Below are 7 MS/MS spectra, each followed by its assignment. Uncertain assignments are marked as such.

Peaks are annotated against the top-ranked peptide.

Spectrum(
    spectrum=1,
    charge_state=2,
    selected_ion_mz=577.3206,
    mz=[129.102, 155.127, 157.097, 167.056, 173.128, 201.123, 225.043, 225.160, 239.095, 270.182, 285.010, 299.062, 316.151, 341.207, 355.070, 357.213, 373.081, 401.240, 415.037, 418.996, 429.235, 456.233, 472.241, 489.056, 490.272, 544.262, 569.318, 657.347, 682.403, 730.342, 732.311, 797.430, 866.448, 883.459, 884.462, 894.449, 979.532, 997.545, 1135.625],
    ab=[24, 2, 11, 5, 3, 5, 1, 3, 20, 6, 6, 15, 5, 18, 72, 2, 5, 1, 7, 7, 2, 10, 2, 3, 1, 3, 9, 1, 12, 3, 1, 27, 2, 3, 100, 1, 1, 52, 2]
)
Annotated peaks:
129.102: a2
155.127: y1
157.097: b2
173.128: internal IS-CO
201.123: internal IS
270.182: b3
316.151: internal ISD
341.207: y2
357.213: b4
429.235: internal ISDI
456.233: y3
472.241: b5
490.272: y8-H2O^2
569.318: y4
682.403: y5
797.430: y6
866.448: y7-H2O
884.462: y7
979.532: y8-H2O
997.545: y8
First choice: GVISDILDWK[Label:13C(6)15N(2)]
Confidence: 99%
Alternatives: n/a
Error: -0.3 ppm
Bond coverage: 8 of 9
Taxon: Homo sapiens
Residues whose order the peaks leave open: G1-V2

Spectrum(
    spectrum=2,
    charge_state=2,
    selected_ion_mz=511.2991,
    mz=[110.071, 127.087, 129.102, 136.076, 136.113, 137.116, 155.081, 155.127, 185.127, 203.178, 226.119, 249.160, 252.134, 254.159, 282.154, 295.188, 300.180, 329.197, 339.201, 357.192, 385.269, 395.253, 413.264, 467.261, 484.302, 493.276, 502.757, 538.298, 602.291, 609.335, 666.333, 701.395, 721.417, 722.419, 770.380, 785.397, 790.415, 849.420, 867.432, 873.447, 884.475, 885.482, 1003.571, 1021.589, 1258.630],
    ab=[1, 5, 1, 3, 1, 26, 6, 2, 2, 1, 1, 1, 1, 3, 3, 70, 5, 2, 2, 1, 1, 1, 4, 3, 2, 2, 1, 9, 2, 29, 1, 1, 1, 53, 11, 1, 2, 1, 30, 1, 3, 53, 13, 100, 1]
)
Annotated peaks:
136.076: imm Y
185.127: y1
300.180: b2
339.201: y3
385.269: a3
395.253: b3-H2O
413.264: b3
467.261: y4
484.302: b4
538.298: y5
609.335: y6
722.419: y7
885.482: y8
1021.589: precursor
First choice: K[Label:13C(6)15N(2)]YIAAQGPR[Label:13C(6)15N(4)]
Confidence: 99%
Alternatives: n/a
Error: +0.1 ppm
Bond coverage: 7 of 8
Taxon: Homo sapiens
Residues whose order the peaks leave open: G7-P8

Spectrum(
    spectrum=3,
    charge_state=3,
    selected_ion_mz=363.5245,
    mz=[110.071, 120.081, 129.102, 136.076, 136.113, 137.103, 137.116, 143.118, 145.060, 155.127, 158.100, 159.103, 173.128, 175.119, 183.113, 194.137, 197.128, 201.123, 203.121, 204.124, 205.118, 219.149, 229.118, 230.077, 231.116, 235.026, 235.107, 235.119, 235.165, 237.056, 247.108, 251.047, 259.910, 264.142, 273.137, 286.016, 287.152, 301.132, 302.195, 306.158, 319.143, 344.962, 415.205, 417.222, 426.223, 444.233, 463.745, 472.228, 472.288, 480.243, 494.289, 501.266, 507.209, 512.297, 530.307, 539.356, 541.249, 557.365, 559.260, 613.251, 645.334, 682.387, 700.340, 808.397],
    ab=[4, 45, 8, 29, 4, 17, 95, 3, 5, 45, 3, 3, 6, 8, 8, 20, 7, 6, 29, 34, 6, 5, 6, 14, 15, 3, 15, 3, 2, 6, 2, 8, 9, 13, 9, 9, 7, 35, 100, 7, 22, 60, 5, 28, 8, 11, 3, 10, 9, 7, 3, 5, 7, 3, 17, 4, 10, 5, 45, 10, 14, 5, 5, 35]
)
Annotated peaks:
120.081: imm F
136.076: imm Y
137.116: y1-H2O
145.060: b2
155.127: y1
194.137: internal GK[Label:13C(6)15N(2)]
201.123: internal DL-CO
229.118: internal DL
264.142: b3-NH3
302.195: y2
415.205: internal K[Label:13C(6)15N(2)]YD
417.222: y3
426.223: b4-H2O
444.233: b4
472.228: internal GK[Label:13C(6)15N(2)]YD
501.266: y8^2
507.209: internal YDLD
512.297: y4-H2O
530.307: y4
541.249: b5-H2O
559.260: b5
645.334: y5
808.397: y6
First choice: SGK[Label:13C(6)15N(2)]YDLDFK[Label:13C(6)15N(2)]
Confidence: 99%
Alternatives: n/a
Error: -0.4 ppm
Bond coverage: 8 of 8
Taxon: Homo sapiens
Residues whose order the peaks leave open: none

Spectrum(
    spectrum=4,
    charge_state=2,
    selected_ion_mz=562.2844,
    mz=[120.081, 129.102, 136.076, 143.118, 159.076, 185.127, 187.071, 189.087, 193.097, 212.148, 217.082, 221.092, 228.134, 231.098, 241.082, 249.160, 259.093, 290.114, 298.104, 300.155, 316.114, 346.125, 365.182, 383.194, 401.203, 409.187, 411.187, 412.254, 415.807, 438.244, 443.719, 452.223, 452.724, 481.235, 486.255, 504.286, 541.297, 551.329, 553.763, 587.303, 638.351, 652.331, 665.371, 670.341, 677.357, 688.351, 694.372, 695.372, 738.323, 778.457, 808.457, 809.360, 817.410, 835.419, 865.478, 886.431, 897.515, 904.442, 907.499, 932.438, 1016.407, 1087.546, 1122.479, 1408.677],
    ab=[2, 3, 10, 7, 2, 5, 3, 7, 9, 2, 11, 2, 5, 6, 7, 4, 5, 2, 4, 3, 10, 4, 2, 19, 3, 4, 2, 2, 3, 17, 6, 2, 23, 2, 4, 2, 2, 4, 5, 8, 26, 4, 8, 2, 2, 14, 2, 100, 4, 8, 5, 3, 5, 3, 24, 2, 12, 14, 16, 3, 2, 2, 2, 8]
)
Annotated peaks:
159.076: internal EG-CO
185.127: y1
187.071: internal EG
228.134: internal NL
231.098: a2
241.082: b2-H2O
259.093: b2
298.104: b3-H2O
300.155: internal EGI
316.114: b3
411.187: b4-H2O
412.254: y3
541.297: y4
638.351: y5
677.357: y6-H2O
695.372: y6
808.457: y7
865.478: y8
First choice: EEGIGPENLR[Label:13C(6)15N(4)]
Confidence: 99%
Alternatives: n/a
Error: -0.2 ppm
Bond coverage: 7 of 9
Taxon: Homo sapiens
Residues whose order the peaks leave open: N8-L9

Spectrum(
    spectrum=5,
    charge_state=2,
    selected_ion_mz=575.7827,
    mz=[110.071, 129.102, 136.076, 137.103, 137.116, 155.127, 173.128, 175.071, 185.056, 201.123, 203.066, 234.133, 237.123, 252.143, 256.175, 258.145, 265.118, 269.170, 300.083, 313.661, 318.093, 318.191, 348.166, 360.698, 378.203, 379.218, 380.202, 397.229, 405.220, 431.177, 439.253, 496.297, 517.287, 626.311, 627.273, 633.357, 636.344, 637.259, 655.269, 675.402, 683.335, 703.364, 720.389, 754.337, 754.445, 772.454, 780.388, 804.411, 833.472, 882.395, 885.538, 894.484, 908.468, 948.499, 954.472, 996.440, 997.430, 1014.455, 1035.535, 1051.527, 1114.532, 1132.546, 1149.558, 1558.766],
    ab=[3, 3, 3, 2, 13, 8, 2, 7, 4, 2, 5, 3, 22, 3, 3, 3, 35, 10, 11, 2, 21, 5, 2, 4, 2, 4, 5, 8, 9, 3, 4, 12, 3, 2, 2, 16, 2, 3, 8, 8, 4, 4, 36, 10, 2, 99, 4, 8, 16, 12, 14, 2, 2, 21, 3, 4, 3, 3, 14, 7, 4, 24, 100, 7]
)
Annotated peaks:
110.071: imm H
137.116: y1-H2O
155.127: y1
175.071: a2
185.056: b2-H2O
203.066: b2
252.143: y2-NH3
269.170: y2
300.083: b3-H2O
318.093: b3
360.698: y6^2
379.218: y3-H2O
380.202: y3-NH3
397.229: y3
431.177: b4
496.297: y4
627.273: a6
633.357: y5
637.259: b6-H2O
655.269: b6
703.364: y6-NH3
720.389: y6
754.337: b7
833.472: y7
882.395: b8
948.499: y8
996.440: b9
1035.535: y9
First choice: DSDLSHVQNK[Label:13C(6)15N(2)]
Confidence: 99%
Alternatives: n/a
Error: +0.2 ppm
Bond coverage: 9 of 9
Taxon: Homo sapiens
Residues whose order the peaks leave open: none

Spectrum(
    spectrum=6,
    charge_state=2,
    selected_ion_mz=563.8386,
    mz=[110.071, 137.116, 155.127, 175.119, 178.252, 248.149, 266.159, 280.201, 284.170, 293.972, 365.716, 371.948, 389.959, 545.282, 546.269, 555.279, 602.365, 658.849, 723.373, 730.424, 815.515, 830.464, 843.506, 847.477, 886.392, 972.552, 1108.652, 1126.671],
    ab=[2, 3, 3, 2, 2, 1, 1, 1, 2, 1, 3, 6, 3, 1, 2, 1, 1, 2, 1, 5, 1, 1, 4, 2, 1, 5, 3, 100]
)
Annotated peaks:
137.116: y1-H2O
155.127: y1
266.159: y2-H2O
280.201: b2
284.170: y2
365.716: b6^2
602.365: b5
730.424: b6
815.515: a7
843.506: b7
847.477: y7
972.552: b8
1126.671: precursor
First choice: R[Label:13C(6)15N(4)]LPPQQIEK[Label:13C(6)15N(2)]
Confidence: 99%
Alternatives: n/a
Error: +0.1 ppm
Bond coverage: 5 of 8
Taxon: Homo sapiens
Residues whose order the peaks leave open: R1-L2, P3-Q5

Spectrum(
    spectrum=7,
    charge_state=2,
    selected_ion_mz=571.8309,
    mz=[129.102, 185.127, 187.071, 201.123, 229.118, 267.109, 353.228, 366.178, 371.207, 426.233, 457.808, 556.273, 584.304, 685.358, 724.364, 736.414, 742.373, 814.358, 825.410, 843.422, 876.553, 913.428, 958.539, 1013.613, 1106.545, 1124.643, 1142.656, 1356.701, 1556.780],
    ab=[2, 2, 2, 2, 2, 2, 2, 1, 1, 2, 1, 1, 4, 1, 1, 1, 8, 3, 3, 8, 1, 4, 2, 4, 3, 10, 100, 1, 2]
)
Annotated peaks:
185.127: y1
267.109: b2
366.178: b3
876.553: y7
958.539: b8
1013.613: y8
1142.656: precursor
First choice: EHVIEALR[Label:13C(6)15N(4)]R[Label:13C(6)15N(4)]
Confidence: 70%
Alternatives: n/a

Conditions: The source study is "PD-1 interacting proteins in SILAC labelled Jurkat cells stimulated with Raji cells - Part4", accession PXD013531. Organism: Homo sapiens. Conditions of this sample: strain: Jurkat T cells with heavy-labelled Raji B cells; material: PD-1-OST affinity-purified complexes from cell lysate; extract: Strep-Tactin affinity purification. Enzyme used for proteolysis: trypsin. Data acquired on Orbitrap Fusion Lumos. These are deconvoluted peaks, so an ion of higher charge, the precursor included, can appear at its 1+ m/z.